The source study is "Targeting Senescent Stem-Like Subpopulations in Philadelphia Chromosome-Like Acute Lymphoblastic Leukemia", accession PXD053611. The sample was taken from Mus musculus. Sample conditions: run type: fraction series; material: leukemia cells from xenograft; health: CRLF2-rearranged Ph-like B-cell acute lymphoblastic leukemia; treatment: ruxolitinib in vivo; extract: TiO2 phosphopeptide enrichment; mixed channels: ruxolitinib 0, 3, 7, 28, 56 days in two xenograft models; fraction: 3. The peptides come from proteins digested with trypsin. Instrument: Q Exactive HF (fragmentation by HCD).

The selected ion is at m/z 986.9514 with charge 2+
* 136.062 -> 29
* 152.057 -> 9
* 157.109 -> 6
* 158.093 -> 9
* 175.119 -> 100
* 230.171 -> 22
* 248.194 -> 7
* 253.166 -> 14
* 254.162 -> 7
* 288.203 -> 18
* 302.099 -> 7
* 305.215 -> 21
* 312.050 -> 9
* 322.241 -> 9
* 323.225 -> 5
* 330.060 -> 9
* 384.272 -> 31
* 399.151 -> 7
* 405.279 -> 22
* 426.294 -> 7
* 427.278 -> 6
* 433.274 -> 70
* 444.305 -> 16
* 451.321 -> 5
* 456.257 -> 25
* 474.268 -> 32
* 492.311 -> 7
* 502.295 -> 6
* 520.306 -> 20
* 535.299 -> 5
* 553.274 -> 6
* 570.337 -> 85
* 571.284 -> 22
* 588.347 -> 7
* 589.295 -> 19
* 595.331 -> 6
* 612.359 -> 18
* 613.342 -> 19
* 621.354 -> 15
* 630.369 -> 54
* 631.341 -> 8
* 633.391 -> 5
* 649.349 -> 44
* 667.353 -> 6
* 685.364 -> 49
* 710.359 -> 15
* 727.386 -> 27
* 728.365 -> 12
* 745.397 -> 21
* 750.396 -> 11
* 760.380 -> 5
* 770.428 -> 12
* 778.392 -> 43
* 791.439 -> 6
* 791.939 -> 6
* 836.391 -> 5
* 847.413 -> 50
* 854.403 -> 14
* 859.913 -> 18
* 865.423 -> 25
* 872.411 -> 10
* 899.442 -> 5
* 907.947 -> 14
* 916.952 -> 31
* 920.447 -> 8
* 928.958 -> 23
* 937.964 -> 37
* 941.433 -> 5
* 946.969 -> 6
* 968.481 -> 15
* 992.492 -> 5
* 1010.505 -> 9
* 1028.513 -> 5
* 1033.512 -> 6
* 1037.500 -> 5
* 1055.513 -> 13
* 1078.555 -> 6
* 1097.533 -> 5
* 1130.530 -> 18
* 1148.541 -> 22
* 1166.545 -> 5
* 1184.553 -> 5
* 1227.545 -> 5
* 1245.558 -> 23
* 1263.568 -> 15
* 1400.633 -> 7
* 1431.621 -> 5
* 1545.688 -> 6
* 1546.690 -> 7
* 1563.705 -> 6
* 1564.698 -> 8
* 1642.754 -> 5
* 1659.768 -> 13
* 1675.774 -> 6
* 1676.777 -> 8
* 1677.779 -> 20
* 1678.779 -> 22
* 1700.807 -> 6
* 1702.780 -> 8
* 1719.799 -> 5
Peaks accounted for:
175.119,y1 +R
444.305,y3 +LR
630.369,y5 +GE
745.397,y6 +D
1028.513,y9 +PAD
433.274,b1 +(+304.21)-Q
520.306,b2 +S
649.349,b3 +E
778.392,b4 +E
157.109,y1-H2O
158.093,y1-NH3
426.294,y3-H2O
427.278,y3-NH3
612.359,y5-H2O
613.342,y5-NH3
727.386,y6-H2O
728.365,y6-NH3
1010.505,y9-H2O
1097.533,y10-H3PO4
502.295,b2-H2O
631.341,b3-H2O
760.380,b4-H2O
847.413,b5-H3PO4
1130.530,b8-H3PO4
1245.558,b9-H3PO4
1431.621,b11-H3PO4
1700.807,b13-H3PO4
405.279,a1
492.311,a2
621.354,a3
750.396,a4
937.964,parent-H3PO4++
302.099,int. ADD
399.151,int. PADD
456.257,int. GELR
305.215,tag ion
Leading candidate: (+304.21)-QSEES(+79.97)PADDGELRR, probability 0.99
Mods: a TMTpro tag on the N-terminus and phosphorylation on S5
Elemental formula: C70[13C]7H127N22[15N]2O34P
Mass error: +1.2 ppm
Matched intensity: 48%
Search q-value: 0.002
Species: Mus musculus